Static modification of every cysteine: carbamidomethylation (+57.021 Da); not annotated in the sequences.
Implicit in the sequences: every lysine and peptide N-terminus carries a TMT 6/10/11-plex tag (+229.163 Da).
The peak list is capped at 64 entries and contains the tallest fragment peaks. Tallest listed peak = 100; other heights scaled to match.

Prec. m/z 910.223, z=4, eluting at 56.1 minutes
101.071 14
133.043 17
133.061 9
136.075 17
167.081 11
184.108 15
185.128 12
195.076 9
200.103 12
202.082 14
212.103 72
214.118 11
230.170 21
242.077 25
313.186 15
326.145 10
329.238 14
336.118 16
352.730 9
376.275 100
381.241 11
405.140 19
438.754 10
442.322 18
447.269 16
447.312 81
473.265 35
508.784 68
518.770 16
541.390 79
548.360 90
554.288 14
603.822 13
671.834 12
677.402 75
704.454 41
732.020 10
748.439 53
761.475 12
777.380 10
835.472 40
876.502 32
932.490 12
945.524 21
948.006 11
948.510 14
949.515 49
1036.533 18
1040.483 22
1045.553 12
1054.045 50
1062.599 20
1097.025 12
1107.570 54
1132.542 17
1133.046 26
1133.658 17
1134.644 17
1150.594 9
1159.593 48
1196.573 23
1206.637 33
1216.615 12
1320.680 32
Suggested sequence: VLVYGDCAVNPNPDADQLAQIALNSAETAK with a sodium ion in place of a proton (+21.982 Da); the site is not settled (good)
Precursor neutral mass: 3636.863 Da
Marked peaks:
- imm(Q), 101.071
- imm(C(cam)), 133.043
- imm(Y), 136.075
- internal NP-28, 184.108
- internal LA, 185.128
- internal AQ, 200.103
- internal NS, 202.082
- internal NP, 212.103
- internal VN, 214.118
- cleaved tag, 230.170
- internal QLA, 313.186
- internal NPN, 326.145
- b1, 329.238
- internal YGD, 336.118
- y1, 376.275
- b2, 442.322
- y2, 447.312
- b3, 541.390
- y3, 548.360
- y4, 677.402
- b4, 704.454
- y5, 748.439
- b5, 761.475
- y6, 835.472
- b6, 876.502
- y7-17, 932.490
- y16^2+, 948.006
- y16^2+ iso1, 948.510
- y7, 949.515
- b7, 1036.533
- y18^2+, 1054.045
- y8, 1062.599
- b8, 1107.570
- y20-18^2+, 1150.594
- y20^2+, 1159.593
- b9, 1206.637
- y21^2+, 1216.615
- b10, 1320.680

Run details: The sample was sourced from Oceanidesulfovibrio marinus. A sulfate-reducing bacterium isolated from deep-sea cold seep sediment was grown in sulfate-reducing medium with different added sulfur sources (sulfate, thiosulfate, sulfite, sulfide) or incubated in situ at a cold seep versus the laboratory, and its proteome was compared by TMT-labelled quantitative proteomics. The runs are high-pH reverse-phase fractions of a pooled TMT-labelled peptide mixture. The digesting enzyme was trypsin. Peptides were fragmented with HCD and the spectra were recorded on Q Exactive Plus.